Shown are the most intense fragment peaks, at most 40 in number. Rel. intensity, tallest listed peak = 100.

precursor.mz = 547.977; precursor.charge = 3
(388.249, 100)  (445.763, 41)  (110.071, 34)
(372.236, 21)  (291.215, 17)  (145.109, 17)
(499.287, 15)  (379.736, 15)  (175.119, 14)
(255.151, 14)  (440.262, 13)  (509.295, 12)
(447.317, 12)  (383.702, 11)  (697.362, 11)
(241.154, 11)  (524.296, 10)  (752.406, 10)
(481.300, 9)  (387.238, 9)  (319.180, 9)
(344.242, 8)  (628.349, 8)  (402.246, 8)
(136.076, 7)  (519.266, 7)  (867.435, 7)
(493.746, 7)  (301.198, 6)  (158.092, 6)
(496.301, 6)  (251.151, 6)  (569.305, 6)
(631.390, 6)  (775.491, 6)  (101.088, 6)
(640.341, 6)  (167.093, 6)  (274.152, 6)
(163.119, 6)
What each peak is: y5²⁺ at 388.249, y6²⁺ at 445.763, Imm-H at 110.071, intact tag at 145.109, y5-NH3²⁺ at 379.736, y1 at 175.119, b3 at 524.296, b5 at 752.406, b2 at 387.238, y9²⁺ at 628.349, b6 at 867.435, y1-NH3 at 158.092, a3 at 496.301, LH internal at 251.151, y5 at 775.491, b1 at 274.152
Best match: [iTRAQ4plex]-ELHLDN[Deamidated]NK[iTRAQ4plex]LTR
Match confidence: 0.99
Molecular formula: C65[13C]6H120N20[15N]2O22
Theoretical neutral mass: 1640.9090 Da
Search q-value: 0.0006
From protein: Decorin (DCN, P07585)
Location: 273-283

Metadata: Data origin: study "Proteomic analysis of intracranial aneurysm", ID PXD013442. The origin of the sample is Homo sapiens. Recorded for this sample: material: brain vessel tissue; groups in itraq mix: control and three intracranial aneurysm subgroups (pooled). Enzyme used for proteolysis: trypsin. Run on LTQ Orbitrap, fragmented with HCD.